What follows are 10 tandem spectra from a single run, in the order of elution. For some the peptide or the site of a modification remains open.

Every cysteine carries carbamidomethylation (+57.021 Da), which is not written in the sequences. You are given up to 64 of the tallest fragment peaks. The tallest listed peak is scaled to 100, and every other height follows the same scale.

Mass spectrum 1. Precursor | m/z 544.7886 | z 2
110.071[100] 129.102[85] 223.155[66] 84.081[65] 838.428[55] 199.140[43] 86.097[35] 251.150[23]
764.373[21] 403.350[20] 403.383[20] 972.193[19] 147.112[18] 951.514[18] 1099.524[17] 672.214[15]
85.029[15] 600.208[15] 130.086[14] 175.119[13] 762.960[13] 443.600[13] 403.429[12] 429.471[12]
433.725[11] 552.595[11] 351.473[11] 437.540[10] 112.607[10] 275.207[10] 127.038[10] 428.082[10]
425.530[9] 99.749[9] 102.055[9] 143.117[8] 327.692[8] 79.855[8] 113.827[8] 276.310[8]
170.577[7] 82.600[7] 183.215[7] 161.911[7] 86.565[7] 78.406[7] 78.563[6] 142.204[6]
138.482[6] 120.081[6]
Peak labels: y1 +K 147.112, y2 +K 275.207, y7 838.428, y8 +I 951.514, b2 +HI 251.150, y1-18 129.102, y1-17 130.086, a2 223.155, immonium K-17 84.081, immonium L/I 86.097, immonium E 102.055, immonium H 110.071, immonium F 120.081
Ranked matches:
* HITGEFEKK	95%

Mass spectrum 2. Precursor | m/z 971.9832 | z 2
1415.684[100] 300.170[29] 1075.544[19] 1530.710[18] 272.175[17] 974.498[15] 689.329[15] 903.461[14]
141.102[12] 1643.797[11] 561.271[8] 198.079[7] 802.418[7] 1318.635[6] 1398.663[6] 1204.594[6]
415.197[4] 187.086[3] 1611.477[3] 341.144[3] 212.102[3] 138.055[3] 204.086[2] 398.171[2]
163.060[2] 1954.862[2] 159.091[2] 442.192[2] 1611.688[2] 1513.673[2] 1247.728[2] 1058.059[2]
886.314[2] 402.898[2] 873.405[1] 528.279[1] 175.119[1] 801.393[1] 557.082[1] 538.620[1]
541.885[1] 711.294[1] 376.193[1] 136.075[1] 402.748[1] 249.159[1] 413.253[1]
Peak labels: y1 +R 175.119, y3 +NS 376.193, y5 +NA 561.271, y6 +Q 689.329, y7 +I 802.418, y8 +T 903.461, y9 +A 974.498, y10 +T 1075.544, y11 +E 1204.594, y12 +N 1318.635, y13 +P 1415.684, y14 +D 1530.710, y15 +L 1643.797, b2 +IW 300.170, b3 +L 413.253, b4 +D 528.279, y13-17 1398.663, y14-17 1513.673, a2 272.175, int PN 212.102, int PNE 341.144, int WLD 415.197, int PNET 442.192, immonium W 159.091
Ranked matches:
* IWLDPNETATIQNANSR	99%

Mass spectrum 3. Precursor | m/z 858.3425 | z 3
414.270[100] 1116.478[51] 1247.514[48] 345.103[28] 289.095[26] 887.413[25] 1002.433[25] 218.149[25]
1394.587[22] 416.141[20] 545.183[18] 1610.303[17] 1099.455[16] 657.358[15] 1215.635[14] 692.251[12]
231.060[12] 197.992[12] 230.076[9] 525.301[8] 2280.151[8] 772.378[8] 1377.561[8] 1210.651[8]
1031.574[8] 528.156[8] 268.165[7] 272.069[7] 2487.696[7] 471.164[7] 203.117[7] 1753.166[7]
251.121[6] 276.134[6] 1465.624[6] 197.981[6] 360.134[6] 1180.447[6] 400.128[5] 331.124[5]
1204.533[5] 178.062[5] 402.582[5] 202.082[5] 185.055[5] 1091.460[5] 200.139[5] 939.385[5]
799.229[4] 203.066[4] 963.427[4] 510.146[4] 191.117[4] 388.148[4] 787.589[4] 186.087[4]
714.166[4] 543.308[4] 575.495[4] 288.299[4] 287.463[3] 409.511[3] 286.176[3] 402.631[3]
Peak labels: y2 +AK 218.149, y4 +PV 414.270, y5 +E 543.308, y6 +N 657.358, y7 +D 772.378, y8 +D 887.413, y9 +D 1002.433, y10 +N 1116.478, y11 +M 1247.514, y12 +F 1394.587, y13 +A 1465.624, b2 +DD 231.060, b3 +N 345.103, b4 +A 416.141, b5 +E 545.183, b6 +F 692.251, y2-18 200.139, y5-18 525.301, y10-17 1099.455, y12-17 1377.561, b5-17 528.156, a2 203.066, a4 388.148, int NA 186.087, int DN-28 202.082, int DN 230.076, int PVA 268.165, int FQ 276.134, int QC 289.095, int CQA 360.134
Ranked matches:
* DDNAEFQCQAFMNDDDNEPVAK	99%

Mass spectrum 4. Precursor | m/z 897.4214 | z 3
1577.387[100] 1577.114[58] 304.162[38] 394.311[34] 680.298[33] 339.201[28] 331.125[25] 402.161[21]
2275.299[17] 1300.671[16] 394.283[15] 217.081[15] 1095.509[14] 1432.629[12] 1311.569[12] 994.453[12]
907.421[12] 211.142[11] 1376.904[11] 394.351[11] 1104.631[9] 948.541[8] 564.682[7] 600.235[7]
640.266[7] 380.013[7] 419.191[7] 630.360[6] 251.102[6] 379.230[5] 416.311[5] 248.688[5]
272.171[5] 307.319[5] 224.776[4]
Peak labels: y2 +ER 304.162, y3 +D 419.191, y5 +NF 680.298, y7 +NI 907.421, y8 +S 994.453, y9 +T 1095.509, y11 +TD 1311.569, b2 +SE 217.081, b3 +N 331.125, b4 +A 402.161, int PIQ 339.201
Ranked matches:
* SENAPIQPIVNSETDTSNINFDER	90%

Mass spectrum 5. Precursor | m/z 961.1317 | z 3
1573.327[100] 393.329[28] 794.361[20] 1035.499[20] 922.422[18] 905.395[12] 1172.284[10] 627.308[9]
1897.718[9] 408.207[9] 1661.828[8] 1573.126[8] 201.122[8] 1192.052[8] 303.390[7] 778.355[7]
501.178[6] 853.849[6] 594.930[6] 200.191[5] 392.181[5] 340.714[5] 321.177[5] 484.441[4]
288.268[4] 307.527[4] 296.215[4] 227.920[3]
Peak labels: y3 +SSK 321.177, y4 +S 408.207, y8 794.361, y9 +Q 922.422, y10 +L 1035.499, y16 1661.828, y9-17 905.395, int PSLSNQ 627.308
Ranked matches:
* ALLSSSSDSCVLPSLSNQLQSNNASSSK	60%

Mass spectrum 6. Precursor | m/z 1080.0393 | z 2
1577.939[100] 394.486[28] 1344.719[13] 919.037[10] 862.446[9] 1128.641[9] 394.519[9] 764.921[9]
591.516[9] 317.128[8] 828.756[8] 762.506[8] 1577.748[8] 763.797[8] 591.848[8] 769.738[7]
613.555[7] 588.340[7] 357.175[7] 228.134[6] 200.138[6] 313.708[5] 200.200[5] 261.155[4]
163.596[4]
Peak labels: y2 +NK 261.155, y10 1128.641, y12 +SE 1344.719, b3 +AMN 317.128
Ranked matches:
* AMNLENAASESIQQANLLNK	60%

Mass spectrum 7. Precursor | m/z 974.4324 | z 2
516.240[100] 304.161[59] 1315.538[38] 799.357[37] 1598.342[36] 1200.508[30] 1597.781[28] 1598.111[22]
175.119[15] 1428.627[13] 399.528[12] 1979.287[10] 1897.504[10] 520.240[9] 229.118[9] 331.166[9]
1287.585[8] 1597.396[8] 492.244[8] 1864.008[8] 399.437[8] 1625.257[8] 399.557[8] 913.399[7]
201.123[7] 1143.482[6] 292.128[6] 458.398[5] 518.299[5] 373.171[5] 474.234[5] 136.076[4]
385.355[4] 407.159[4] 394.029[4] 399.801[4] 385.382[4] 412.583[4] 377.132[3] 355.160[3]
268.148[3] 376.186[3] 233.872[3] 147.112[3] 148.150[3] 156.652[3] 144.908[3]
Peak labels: y1 +R 175.119, y2 +E 304.161, y4 +PD 516.240, y7 +PAD 799.357, y8 +N 913.399, y10 +TE 1143.482, y11 +G 1200.508, y12 +D 1315.538, y13 +I 1428.627, b2 +DL 229.118, b4 +SG 373.171, b5 +F 520.240, b4-18 355.160, a2 201.123, a5 492.244, int SGF 292.128, int FID 376.186
Ranked matches:
* DLSGFIDGTENPADPDER	99%

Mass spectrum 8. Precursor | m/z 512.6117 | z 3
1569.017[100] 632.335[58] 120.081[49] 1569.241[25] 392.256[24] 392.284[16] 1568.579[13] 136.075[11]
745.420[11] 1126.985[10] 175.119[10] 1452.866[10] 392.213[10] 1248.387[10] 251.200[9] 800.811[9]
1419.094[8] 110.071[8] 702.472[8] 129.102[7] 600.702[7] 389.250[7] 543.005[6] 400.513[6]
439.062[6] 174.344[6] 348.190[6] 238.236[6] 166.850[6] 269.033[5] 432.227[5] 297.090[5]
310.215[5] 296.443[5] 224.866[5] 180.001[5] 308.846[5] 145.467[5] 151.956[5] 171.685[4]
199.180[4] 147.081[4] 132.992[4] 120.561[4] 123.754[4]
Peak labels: y1 +R 175.119, y3 +TL 389.250, y6 +GAD 632.335, y7 +L 745.420, b3 +FIS 348.190, immonium F 120.081
Ranked matches:
* FISMVNVLGADTLR	90%

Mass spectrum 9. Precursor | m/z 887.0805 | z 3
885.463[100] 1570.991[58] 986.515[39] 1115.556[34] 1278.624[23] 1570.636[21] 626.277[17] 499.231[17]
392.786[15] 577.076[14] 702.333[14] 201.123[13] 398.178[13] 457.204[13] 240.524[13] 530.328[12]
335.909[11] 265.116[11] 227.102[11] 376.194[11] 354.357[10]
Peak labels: y5 530.328, y8 +PEE 885.463, y9 +T 986.515, y10 +E 1115.556, y11 +Y 1278.624, b5-18 457.204, int PE 227.102, int NPW 398.178, int PWNT 499.231, int PEEQAA 626.277
Ranked matches:
* SSNSVFNPWNTFYETPEEQAAIK	60%

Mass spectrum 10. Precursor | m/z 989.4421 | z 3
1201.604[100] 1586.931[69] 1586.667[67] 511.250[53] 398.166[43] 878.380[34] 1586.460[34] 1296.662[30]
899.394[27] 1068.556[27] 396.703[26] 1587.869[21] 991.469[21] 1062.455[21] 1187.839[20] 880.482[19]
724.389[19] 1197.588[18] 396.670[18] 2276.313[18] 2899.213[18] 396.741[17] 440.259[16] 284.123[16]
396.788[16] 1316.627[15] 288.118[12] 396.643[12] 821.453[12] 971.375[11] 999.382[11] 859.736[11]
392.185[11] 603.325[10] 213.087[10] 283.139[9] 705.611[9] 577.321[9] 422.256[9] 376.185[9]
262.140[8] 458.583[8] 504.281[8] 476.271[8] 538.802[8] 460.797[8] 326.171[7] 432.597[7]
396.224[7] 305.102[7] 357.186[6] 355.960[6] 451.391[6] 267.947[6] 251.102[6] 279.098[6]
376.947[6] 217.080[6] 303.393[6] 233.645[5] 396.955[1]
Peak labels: y4 440.259, y5 +Y 603.325, y7 +CD 878.380, y8 +I 991.469, y10 +PL 1201.604, y11 +D 1316.627, b3 +TGE 288.118, b9 999.382, a9 971.375, int LDP 326.171, int FID 376.185
Ranked matches:
* TGEAECYSTFIDYLDPLICDYHGVK	90%
Probably co-isolated: DPANIPWDKDGAEYVVESTGVFTTIDK, 3+, precursor 989.81. Ions: b2 213.087, y2 262.140, b3 284.123, b4 398.166, y4 476.271, b5 511.250, y5 577.321, y6 724.389, y8 880.482, y10 1068.556, y12 1296.662

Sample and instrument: Source organism: Schistosoma mansoni. Conditions of this sample: material: esophageal fragment of adult worm; time: adult, 45 days after mouse infection. The proteins were cleaved with trypsin. Data acquired on Q Exactive HF.